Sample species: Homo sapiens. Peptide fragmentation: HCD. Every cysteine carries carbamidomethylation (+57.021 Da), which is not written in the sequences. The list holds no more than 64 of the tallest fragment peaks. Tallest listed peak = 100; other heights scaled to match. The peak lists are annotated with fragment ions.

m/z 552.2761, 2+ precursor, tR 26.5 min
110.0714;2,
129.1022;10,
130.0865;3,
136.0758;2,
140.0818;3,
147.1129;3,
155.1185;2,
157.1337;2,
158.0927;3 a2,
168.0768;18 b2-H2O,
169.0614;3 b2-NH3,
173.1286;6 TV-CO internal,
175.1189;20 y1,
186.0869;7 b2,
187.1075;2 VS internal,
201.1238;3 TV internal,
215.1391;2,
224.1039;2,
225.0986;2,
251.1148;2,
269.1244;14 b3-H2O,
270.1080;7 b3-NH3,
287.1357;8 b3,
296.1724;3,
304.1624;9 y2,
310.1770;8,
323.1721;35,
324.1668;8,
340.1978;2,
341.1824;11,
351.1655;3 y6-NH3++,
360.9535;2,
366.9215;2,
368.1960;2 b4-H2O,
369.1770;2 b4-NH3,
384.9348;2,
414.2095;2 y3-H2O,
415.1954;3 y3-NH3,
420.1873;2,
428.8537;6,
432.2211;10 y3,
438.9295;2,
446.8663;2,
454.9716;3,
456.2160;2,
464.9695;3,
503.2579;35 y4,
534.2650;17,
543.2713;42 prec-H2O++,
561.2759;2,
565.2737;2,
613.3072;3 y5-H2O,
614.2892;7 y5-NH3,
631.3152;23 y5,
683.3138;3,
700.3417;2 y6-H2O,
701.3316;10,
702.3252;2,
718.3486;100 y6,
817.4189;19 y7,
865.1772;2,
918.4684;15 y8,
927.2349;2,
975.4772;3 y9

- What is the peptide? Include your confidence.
  QGTVSQAQER
Match probability: 99%

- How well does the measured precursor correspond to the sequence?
  Expected m/z 552.2756; deviation +0.9 ppm.

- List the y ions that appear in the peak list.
  y1, y2, y3, y4, y5, y6, y7, y8 and y9.

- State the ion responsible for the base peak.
  m/z 718.3486 is identified as y6, representing the last 6 residues (SQAQER), charge 1+.

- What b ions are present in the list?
  b2 and b3.